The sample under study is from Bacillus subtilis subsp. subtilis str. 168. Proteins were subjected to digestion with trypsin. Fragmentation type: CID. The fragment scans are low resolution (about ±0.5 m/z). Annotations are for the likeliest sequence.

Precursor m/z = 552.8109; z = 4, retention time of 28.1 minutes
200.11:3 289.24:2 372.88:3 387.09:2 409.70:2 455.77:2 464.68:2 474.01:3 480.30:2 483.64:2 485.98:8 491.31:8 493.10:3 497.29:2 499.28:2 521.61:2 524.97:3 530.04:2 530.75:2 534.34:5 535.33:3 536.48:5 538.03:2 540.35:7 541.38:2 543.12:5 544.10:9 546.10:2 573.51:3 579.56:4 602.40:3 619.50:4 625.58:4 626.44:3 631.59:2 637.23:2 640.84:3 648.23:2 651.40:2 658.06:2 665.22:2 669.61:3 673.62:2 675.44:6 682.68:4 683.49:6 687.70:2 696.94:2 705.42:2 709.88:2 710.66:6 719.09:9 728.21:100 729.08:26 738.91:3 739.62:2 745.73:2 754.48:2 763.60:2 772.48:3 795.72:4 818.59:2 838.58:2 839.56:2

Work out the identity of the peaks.
* 491.31 = y5
* 619.50 = y6
* 719.09 = y14^2
* 625.58 = b6
* 795.72 = b15^2

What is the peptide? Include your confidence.
  GKILNVFPTKHAIGLQSDGGR (0.99)

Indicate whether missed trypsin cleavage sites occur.
No cut occurred after K2 and K10, so the count is 2.

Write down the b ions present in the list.
b6 and b15.

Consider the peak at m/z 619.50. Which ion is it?
m/z 619.50: y6, the last 6 residues (QSDGGR), charge 1+.

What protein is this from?
PTS system glucose-specific EIICBA component (ptsG, P20166), residues 595 to 615.